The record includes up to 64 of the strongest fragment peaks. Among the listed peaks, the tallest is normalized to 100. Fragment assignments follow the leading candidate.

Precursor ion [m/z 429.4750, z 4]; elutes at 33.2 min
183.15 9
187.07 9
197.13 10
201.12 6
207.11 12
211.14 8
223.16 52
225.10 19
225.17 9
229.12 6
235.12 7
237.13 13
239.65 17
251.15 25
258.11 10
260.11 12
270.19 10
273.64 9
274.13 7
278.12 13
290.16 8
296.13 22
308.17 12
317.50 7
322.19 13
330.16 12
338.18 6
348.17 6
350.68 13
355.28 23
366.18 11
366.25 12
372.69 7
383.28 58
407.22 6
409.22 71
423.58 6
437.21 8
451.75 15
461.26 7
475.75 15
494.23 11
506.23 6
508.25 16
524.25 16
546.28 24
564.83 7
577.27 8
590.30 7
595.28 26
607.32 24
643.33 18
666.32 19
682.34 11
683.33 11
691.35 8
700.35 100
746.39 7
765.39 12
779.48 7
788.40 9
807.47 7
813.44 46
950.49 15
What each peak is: 546.28: y4 | 273.64: y4²⁺ | 643.33: y5 +P | 700.35: y6 +G | 350.68: y6²⁺ | 813.44: y7 +I | 407.22: y7²⁺ | 950.49: y8 +H | 475.75: y8²⁺ | 317.50: y8³⁺ | 296.13: b3 +ASH | 409.22: b4 +I | 524.25: b5 +D | 595.28: b6 +A | 666.32: b7 +A | 765.39: b8 +V | 682.34: y6-H2O | 683.33: y6-NH3 | 278.12: b3-H2O | 506.23: b5-H2O | 577.27: b6-H2O | 187.07: internal DA | 201.12: internal ID-CO | 223.16: internal HI-CO | 225.10: internal SH | 229.12: internal ID | 237.13: internal VH | 251.15: internal HI | 258.11: internal DAA | 308.17: internal AVH | 338.18: internal SHI | 366.18: internal HID | 437.21: internal HIDA
Assignment: ASHIDAAVHIGPHSFR (0.99)
PTMs: none; Chemical formula: C76H115N25O21; Calculated mass: 1713.8699 Da; Error: +0.6 ppm; Explained intensity: 64%; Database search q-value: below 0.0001; Neutral mass: 1713.871 Da; Order not fixed by the main ion series: A1-H3, H13-R16

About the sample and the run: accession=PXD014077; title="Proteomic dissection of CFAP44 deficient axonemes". Derived from Leishmania mexicana MHOM/GT/2001/U1103. Experimental condition: strain: MHOM/GT/2001/U1103 Cas9 T7; material: flagellar skeletons (axonemes) of promastigotes; genotype: parental (Cas9 T7); extract: detergent- and salt-insoluble flagellar skeleton fraction. Proteolysis: trypsin. MS instrument: Q Exactive | fragmentation: HCD.